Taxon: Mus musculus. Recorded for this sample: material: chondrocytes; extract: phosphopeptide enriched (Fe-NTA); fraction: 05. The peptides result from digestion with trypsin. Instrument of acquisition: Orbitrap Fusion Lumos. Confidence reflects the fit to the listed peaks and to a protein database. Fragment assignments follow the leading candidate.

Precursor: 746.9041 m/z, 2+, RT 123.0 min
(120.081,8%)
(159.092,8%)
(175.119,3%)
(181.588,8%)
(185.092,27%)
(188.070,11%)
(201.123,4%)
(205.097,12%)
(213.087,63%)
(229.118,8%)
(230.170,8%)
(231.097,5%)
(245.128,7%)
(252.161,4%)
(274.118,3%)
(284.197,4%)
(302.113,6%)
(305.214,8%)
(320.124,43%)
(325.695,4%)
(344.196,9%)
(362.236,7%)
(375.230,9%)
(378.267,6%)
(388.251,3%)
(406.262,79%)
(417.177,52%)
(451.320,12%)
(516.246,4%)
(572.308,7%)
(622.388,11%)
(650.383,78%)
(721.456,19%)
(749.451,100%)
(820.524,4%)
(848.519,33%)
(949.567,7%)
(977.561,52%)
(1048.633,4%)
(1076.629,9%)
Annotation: immonium F at 120.08; immonium W at 159.09; int. PD-CO at 185.09; int. VE-CO at 201.12; y1 at 205.10; int. PD at 213.09; int. VE at 229.12; int. PF at 245.13; y2-H2O at 302.11; cleaved tag at 305.21; y2 at 320.12; int. PFV at 344.20; a1 at 378.27; b1 at 406.26; y3 at 417.18; y4 at 516.25; int. PFVVE at 572.31; a3 at 622.39; b3 at 650.38; a4 at 721.46; b4 at 749.45; a5 at 820.52; b5 at 848.52; a6 at 949.57; b6 at 977.56; a7 at 1048.63; b7 at 1076.63
Top hit: [TMTpro]-TPFVVEVPDW (0.99)
PTMs: a TMTpro tag on the N-terminus
Calculated mass: 1491.7934 Da
Explained intensity: 89%
Cleavages seen: 8 of 9
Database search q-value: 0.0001
Protein: Peptidyl-prolyl cis-trans isomerase C (Ppic, P30412)
Protein's organism: Mus musculus